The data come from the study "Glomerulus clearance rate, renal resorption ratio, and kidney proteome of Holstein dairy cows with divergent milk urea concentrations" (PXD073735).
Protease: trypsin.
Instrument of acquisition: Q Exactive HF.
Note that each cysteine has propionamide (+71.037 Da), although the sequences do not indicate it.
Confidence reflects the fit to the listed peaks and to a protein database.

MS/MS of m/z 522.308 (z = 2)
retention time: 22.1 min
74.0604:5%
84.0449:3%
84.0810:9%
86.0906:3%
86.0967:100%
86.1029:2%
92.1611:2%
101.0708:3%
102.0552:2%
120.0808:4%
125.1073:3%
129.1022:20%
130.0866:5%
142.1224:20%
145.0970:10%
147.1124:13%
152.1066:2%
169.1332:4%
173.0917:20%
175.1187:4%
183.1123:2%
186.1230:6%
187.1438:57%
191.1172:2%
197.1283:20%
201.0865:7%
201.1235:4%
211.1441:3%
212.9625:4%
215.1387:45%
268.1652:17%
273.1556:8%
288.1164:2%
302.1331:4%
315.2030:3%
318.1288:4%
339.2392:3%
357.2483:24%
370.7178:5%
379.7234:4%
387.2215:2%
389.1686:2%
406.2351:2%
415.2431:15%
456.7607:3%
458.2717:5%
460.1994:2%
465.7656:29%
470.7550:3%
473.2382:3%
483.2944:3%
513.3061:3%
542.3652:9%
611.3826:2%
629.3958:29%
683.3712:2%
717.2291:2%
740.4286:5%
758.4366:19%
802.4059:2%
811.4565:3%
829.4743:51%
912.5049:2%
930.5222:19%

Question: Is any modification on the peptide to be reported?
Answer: None to report.

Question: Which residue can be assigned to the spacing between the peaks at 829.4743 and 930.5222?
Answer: The spacing of 101.0479 matches threonine (T), whose residue mass is 101.0477.

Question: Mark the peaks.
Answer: 147.1124 y1 +K; 357.2483 y3 +PL; 542.3652 y5 +GK; 629.3958 y6 +S; 315.2030 y6(2+); 758.4366 y7 +E; 379.7234 y7(2+); 829.4743 y8 +A; 415.2431 y8(2+); 930.5222 y9 +T; 465.7656 y9(2+); 215.1387 b2 +IT; 129.1022 y1-18; 130.0866 y1-17; 339.2392 y3-18; 611.3826 y6-18; 740.4286 y7-18; 370.7178 y7-18(2+); 406.2351 y8-18(2+); 912.5049 y9-18; 456.7607 y9-18(2+); 197.1283 b2-18; 268.1652 b3-18; 187.1438 a2; 513.3061 prec-18(2+); 145.0970 int TA-28; 173.0917 int TA; 186.1230 int GK; 201.0865 int AE; 211.1441 int PL; 273.1556 int SGK; 288.1164 int AES; 302.1331 int TAE; 389.1686 int TAES; 74.0604 immonium T; 84.0449 immonium E-18; 84.0810 immonium K-17; 86.0967 immonium L/I; 102.0552 immonium E

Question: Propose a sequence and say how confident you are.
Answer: ITAESGKPLK
Confidence: 99%

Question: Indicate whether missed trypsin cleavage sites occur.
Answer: The peptide contains none.